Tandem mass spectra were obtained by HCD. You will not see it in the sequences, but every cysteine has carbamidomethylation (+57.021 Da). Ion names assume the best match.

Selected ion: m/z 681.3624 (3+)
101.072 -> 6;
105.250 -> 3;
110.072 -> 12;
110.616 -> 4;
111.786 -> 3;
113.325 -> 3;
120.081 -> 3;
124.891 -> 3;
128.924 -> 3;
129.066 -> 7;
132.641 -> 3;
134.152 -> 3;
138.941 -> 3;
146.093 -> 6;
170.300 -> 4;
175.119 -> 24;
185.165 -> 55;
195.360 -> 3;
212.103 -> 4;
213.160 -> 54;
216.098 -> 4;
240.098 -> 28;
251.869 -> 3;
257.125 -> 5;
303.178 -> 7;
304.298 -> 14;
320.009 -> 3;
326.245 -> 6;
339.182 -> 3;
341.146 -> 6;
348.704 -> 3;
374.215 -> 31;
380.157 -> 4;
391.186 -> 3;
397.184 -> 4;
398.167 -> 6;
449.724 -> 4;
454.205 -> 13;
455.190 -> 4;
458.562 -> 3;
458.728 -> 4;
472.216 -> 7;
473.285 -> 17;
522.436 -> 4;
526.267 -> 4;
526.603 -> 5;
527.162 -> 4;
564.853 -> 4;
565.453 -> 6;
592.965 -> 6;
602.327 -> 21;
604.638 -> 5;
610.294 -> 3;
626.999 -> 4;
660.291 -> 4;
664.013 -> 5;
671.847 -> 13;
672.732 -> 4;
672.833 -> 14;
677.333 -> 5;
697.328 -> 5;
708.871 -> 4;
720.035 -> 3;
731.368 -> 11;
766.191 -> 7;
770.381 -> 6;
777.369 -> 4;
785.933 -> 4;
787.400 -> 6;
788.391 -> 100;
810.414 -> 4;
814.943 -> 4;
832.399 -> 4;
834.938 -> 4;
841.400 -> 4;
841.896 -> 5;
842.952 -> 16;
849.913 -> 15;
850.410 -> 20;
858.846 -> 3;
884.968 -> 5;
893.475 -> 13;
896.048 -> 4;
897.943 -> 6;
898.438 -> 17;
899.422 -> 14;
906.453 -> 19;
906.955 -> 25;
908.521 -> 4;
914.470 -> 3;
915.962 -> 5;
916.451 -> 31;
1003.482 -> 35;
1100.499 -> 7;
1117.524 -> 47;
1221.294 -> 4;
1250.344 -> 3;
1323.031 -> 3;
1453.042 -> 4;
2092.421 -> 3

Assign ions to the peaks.
175.119,y1 +R
303.178,y2 +Q
374.215,y3 +A
473.285,y4 +V
602.327,y5 +E
731.368,y6 +E
788.391,y7 +G
916.451,y8 +Q
458.728,y8 2+
1003.482,y9 +S
1117.524,y10 +N
785.933,y14 2+
834.938,b15 2+
770.381,y7-H2O
898.438,y8-H2O
899.422,y8-NH3
449.724,y8-H2O 2+
1100.499,y10-NH3
326.245,int VIL
101.072,immonium Q

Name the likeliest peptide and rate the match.
1. EDVKVILKNSQGEEVAQR (0.90)

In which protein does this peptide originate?
Lamin-B1 (LMNB1, P20700), residues 525 to 542.